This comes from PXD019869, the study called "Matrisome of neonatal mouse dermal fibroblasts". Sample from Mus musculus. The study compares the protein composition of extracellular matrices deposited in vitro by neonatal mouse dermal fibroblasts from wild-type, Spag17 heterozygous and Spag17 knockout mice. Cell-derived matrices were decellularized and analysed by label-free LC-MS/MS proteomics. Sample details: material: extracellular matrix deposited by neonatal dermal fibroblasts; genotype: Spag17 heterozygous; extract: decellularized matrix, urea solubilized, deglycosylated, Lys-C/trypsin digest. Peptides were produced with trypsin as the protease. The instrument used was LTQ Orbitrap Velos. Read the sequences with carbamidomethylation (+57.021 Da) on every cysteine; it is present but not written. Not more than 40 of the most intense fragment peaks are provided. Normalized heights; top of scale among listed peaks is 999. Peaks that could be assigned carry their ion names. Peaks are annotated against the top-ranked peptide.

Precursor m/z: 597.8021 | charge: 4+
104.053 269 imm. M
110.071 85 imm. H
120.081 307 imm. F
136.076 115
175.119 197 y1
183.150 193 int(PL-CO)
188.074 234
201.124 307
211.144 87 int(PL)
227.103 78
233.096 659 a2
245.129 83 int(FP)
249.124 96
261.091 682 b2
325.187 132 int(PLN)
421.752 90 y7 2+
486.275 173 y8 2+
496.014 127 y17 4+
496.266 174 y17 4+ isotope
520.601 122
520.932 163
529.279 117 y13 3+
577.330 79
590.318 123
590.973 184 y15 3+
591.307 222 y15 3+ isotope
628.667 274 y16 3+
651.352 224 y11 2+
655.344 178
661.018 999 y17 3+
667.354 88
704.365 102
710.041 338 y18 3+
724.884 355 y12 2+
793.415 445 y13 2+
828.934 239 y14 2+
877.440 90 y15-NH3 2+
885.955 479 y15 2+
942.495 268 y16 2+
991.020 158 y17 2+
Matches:
  MEFPLNAHFSKDEVQNAVRR [0.99]
Modified residues: none
Calculated mass: 2387.1804 Da
Error: -0.5 ppm
Explained intensity: 82%
Cleavages seen: 11 of 19
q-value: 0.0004
Measured neutral mass: 2387.179 Da